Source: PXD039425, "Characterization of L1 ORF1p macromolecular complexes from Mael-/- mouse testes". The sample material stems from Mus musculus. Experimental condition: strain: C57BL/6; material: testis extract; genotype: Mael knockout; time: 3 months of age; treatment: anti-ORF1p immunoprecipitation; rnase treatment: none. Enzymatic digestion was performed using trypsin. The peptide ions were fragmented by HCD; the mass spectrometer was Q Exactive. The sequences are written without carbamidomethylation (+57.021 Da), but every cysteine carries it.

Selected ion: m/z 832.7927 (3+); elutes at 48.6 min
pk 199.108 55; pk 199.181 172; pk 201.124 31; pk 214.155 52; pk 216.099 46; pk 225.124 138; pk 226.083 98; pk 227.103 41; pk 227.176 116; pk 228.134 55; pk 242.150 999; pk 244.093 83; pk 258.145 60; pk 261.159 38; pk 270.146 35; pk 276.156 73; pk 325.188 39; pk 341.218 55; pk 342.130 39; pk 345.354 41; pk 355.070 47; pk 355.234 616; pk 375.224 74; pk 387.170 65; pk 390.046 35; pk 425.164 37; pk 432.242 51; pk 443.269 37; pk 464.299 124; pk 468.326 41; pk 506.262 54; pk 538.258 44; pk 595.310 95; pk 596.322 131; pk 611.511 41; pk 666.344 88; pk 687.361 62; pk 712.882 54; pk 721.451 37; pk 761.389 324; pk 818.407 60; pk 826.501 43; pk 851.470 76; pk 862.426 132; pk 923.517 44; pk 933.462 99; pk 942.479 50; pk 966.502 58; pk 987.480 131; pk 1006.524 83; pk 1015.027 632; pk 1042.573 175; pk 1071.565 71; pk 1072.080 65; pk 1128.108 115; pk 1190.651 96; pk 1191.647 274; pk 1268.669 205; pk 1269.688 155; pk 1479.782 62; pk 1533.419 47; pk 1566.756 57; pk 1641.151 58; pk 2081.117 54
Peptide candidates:
1) LQLLPPIRPPPASEPEPGTMVEK (90%)
Modified residues: none | Elemental formula: C113H186N28O33S | Calculated monoisotopic mass: 2495.3458 Da | Precursor error: +4.2 ppm | Explained intensity: 57% | Backbone bonds with an ion: 9 of 22 | Organism: Mus musculus | Precursor neutral mass: 2495.356 Da | Order not shown by the fragments: L1-Q2, P6-E14, P15-E16, P17-T19, E22-K23
Ions assigned:
199.108: int. EP-CO
199.181: int. LL-CO
214.155: a2
225.124: b2-NH3
227.103: int. EP
227.176: int. LL
242.150: b2
258.145: y2-H2O
276.156: y2
355.234: b3
375.224: y3
387.170: int. PGTM
464.299: int. PPIR
506.262: y4
761.389: y7
966.502: y18++
987.480: y9
1006.524: y19-NH3++
1015.027: y19++
1071.565: y20++
1128.108: y21++